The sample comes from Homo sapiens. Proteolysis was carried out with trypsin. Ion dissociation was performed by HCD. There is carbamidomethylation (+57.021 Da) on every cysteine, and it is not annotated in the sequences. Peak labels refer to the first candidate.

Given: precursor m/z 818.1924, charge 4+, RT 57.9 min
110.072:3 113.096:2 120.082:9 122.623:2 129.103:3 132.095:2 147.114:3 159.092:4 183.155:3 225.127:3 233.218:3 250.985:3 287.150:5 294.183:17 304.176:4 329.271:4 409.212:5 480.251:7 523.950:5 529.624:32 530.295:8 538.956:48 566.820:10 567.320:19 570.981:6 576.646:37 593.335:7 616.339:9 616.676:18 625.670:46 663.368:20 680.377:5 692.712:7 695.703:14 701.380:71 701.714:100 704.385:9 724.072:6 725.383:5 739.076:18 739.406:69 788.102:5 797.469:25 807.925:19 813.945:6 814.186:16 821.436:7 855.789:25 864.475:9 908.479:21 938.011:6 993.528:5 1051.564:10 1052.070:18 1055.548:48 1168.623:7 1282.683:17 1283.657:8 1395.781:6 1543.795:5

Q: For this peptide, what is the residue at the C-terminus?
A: K, that is, lysine.

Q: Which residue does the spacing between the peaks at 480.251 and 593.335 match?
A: Observed 113.084, residue mass 113.084, matched to leucine or isoleucine (L/I).

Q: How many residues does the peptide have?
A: 27 residues long.

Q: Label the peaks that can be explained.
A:
- b17+++ iso1, 701.714
- b17+++, 701.380
- b12++, 739.406
- y9, 1055.548
- b13+++, 538.956
- b15+++, 625.670
- b14+++, 576.646
- y8, 908.479
- b16+++, 663.368
- b13++, 807.925
- b18+++, 739.076
- b17++ iso1, 1052.070
- y11, 1282.683
- y2, 294.183
- b9++, 566.820
- b17++, 1051.564
- b14++, 864.475
- F immonium, 120.082
- y10, 1168.623
- y4, 480.251
- y5, 593.335
- y7, 821.436
- b15++, 938.011
- b23++, 1395.781
- precursor-NH3++++, 813.945
- b19+++, 788.102
- b2-NH3, 287.150
- y3, 409.212
- b2, 304.176
- y1, 147.114
- H immonium, 110.072
- y1-H2O, 129.103

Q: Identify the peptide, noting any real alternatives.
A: FRPTLVFRDHHAHLFLNIFSDILADFK (99%)

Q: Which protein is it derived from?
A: 4-aminobutyrate aminotransferase, mitochondrial (ABAT, P80404), residues 474 to 500.

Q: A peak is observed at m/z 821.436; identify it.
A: The ion observed at m/z 821.436 is y7. It represents the last 7 residues (DILADFK), charge 1+.

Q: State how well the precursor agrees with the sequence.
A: We calculate m/z 818.1897, so the error is +3.3 ppm.